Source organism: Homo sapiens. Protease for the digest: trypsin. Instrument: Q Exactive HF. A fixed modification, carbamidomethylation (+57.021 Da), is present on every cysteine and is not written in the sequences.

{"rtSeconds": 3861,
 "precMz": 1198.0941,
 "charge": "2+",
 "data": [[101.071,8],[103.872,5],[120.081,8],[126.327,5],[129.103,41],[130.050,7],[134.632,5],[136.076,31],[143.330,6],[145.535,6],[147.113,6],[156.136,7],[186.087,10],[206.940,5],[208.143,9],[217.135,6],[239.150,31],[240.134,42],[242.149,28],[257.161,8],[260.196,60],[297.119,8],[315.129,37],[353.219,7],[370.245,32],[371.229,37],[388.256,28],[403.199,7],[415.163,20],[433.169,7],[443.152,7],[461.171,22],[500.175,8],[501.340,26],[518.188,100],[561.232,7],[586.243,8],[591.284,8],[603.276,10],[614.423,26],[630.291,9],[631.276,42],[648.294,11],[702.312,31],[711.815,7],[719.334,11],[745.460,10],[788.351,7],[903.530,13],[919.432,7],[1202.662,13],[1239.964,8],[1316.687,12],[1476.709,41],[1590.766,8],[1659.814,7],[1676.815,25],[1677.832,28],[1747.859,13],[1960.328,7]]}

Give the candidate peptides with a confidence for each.
QGEYGLASICNGGGGASAMLIQKL
P(correct): 99%

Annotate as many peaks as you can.
m/z 101.071: a1
m/z 136.076: Y immonium
m/z 186.087: b2
m/z 242.149: int(IQ)
m/z 257.161: int(QK)
m/z 260.196: y2
m/z 297.119: b3-H2O
m/z 315.129: b3
m/z 370.245: y3-H2O
m/z 371.229: y3-NH3
m/z 388.256: y3
m/z 403.199: int(SAML)
m/z 461.171: b4-NH3
m/z 501.340: y4
m/z 518.188: b5-NH3
m/z 614.423: y5
m/z 630.291: b6-H2O
m/z 631.276: b6-NH3
m/z 648.294: b6
m/z 702.312: b7-NH3
m/z 719.334: b7
m/z 745.460: y6
m/z 788.351: b8-H2O
m/z 903.530: y8
m/z 1202.662: y13
m/z 1316.687: y14
m/z 1476.709: y15
m/z 1659.814: y17-NH3
m/z 1676.815: y17
m/z 1677.832: y17 13C
m/z 1747.859: y18

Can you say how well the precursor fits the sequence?
The deviation from the calculated m/z of 1198.0909 is +2.7 ppm.

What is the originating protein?
Acetyl-CoA acetyltransferase, mitochondrial (ACAT1, P24752), residues 404 to 427.

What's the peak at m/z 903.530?
The peak at m/z 903.530 is assigned to y8, which represents the last 8 residues (SAMLIQKL), charge 1+.